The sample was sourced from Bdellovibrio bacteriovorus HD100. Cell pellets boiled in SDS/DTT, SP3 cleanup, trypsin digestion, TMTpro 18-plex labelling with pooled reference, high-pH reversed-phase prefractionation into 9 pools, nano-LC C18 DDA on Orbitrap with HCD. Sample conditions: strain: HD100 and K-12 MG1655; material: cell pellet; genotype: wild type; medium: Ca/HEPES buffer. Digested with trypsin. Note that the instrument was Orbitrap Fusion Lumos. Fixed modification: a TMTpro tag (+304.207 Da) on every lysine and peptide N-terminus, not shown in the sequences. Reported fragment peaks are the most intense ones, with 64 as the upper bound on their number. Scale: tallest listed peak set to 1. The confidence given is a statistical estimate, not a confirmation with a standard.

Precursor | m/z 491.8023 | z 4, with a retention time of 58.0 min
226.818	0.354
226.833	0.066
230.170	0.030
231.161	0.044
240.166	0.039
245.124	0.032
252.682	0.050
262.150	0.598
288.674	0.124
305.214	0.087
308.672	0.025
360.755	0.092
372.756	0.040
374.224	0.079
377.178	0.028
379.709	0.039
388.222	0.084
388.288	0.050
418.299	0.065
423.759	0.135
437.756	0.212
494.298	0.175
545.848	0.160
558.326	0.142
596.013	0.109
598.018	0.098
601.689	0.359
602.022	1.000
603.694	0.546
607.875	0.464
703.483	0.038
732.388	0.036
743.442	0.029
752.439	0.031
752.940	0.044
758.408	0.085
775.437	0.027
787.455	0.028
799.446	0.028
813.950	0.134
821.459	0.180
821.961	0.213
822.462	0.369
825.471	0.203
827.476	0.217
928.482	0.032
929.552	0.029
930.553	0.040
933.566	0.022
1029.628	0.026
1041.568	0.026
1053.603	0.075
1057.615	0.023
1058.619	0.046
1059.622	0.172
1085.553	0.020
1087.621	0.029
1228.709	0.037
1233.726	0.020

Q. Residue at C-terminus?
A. Arginine (R).

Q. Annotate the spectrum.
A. 360.755 -> y3 2+ | 545.848 -> y6 2+ | 752.439 -> y11 2+ | 231.161 -> b1 2+ | 288.674 -> b2 2+ | 775.437 -> b5 | 388.222 -> b5 2+ | 437.756 -> b6 2+ | 494.298 -> b7 2+ | 558.326 -> b8 2+ | 703.483 -> y3-NH3 | 743.442 -> y11-H2O 2+ | 308.672 -> b3-NH3 2+ | 758.408 -> b5-NH3 | 379.709 -> b5-NH3 2+ | 305.214 -> whole tag | 752.940 -> y11 2+ 13C

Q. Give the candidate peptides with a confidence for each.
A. RDGAAVLQELKR
Certainty: 99%